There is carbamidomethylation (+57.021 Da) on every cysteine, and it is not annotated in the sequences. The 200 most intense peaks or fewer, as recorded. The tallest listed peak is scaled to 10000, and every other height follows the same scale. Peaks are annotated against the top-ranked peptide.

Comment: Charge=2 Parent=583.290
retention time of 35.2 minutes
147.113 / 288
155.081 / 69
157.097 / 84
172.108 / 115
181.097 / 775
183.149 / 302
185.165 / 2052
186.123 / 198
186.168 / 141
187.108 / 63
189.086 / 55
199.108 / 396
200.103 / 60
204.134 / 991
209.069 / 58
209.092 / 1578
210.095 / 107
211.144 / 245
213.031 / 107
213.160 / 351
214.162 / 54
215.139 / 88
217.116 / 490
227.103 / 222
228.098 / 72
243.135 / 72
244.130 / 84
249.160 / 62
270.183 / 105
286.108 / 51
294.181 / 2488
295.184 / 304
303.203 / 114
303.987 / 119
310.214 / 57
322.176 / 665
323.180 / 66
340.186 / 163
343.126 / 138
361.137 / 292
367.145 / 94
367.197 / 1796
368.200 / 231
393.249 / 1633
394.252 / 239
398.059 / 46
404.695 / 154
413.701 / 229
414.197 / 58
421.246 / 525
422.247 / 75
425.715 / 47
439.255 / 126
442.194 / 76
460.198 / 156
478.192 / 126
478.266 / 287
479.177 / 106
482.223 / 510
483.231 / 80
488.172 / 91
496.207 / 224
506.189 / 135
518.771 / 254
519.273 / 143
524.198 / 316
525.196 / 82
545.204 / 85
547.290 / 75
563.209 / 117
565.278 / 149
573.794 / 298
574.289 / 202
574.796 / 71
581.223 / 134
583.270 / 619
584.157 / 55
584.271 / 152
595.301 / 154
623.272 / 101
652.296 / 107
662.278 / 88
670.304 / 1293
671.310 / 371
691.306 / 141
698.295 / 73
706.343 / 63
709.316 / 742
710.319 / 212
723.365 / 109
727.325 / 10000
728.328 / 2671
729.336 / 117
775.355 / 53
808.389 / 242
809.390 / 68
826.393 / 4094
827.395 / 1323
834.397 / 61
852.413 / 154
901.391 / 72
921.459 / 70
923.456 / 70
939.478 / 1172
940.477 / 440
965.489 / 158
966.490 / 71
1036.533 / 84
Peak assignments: y1 +K (147.113), y2 +G (204.134), y3 +Y (367.197), y4 +D (482.223), y6 +ST (670.304), y7 +G (727.325), y8 +V (826.393), y8^2 (413.701), y9 +I (939.478), y10 +P (1036.533), y10^2 (518.771), b2 +EP (227.103), b3 +I (340.186), b4 +V (439.255), y2-18 (186.123), y2-17 (187.108), y6-18 (652.296), y7-18 (709.316), y8-18 (808.389), y8-18^2 (404.695), y9-18 (921.459), b2-18 (209.092), b3-18 (322.176), b4-18 (421.246), b5-18 (478.266), a2 (199.108), int(VG) (157.097), int(PI-28) (183.149), int(IV-28) (185.165), int(ST) (189.086), int(PI) (211.144), int(IV) (213.160), int(VGS) (244.130), int(IVG) (270.183), int(PIV) (310.214), int(GSTD) (361.137), int(IV-28) iso1 (186.168), b2-18 iso1 (210.095), int(IV) iso1 (214.162), b3-18 iso1 (323.180), y3 iso1 (368.200), b4-18 iso1 (422.247), y4 iso1 (483.231), y10^2 iso1 (519.273), y6 iso1 (671.310), y7-18 iso1 (710.319), y7 iso1 (728.328), y7 iso2 (729.336), y8-18 iso1 (809.390), y8 iso1 (827.395), y9 iso1 (940.477)
Peptide call: EPIVGSTDYGK
Reliability: almost certain
Modified residues: none
Elemental formula: C51H80N12O19
Share of listed intensity explained: 75%
Protein match: Spectrin alpha chain, non-erythrocytic 1 (SPTAN1, A0A3Q1N827)
Location: 910-920
Protein's organism: Bos taurus
Order not shown by the fragments: S6-T7

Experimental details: Organism of origin: Bos taurus. Sample conditions: material: hypothalamic arcuate nucleus. Protease used: trypsin. Fragment spectra were generated by HCD and measured on Q Exactive HF.